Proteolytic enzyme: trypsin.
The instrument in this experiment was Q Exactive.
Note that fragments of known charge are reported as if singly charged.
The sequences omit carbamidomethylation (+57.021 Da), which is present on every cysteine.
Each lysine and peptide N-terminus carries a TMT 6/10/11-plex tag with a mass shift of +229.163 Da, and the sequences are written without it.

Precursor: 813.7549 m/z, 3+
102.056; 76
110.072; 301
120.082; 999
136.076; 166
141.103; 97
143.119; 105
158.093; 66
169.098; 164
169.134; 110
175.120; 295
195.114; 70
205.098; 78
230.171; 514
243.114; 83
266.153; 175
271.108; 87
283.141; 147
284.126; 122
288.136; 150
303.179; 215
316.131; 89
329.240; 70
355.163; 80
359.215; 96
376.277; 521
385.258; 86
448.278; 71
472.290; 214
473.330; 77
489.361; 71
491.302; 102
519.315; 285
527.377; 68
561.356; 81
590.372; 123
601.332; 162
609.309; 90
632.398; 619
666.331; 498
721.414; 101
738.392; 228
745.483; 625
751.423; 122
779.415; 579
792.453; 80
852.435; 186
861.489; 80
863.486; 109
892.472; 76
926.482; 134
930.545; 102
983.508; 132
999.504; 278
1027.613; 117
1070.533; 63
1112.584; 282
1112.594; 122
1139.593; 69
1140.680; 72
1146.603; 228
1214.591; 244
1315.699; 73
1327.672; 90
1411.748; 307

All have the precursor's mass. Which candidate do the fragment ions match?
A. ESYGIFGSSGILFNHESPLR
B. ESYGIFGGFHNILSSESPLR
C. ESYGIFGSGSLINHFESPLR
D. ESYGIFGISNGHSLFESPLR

Candidate A. Matched b and y ions: 17 for A, 10 for B, 15 for C and 11 for D.

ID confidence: 0.99
Peak labels: immonium F at 120.082, b5 at 779.415, tag ion at 230.171, b4 at 666.331, immonium H at 110.072, y1 at 175.120, y9 at 1112.584, y8 at 999.504, b10 at 1214.591, y6 at 738.392, y4 at 472.290, y7 at 852.435, immonium Y at 136.076, y5 at 601.332, b6 at 926.482, b7 at 983.508, a5 at 751.423, b1 at 359.215, b3 at 609.309, b11 at 1327.672, y3 at 385.258, int. FG at 205.098, immonium E at 102.056, y1-NH3 at 158.093, b8 at 1070.533